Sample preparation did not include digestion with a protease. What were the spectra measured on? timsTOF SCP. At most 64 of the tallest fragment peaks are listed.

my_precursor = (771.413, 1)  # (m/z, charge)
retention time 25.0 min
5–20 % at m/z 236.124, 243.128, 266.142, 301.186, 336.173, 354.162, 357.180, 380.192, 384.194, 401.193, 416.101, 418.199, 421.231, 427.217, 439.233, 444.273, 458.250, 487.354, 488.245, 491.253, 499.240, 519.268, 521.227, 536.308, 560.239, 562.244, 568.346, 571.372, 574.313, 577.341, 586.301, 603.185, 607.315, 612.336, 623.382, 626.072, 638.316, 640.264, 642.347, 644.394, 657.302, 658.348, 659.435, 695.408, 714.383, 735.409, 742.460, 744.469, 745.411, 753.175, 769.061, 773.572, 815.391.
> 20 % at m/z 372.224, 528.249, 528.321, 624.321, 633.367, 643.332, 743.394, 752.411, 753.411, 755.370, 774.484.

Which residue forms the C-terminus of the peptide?
K (lysine).

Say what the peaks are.
301.186 [y3], 372.224 [y4], 528.321 [y6], 643.332 [y7], 714.383 [y8], 528.249 [b7], 753.411 [prec-H2O]

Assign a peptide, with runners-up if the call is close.
GADGVAGPK [98%]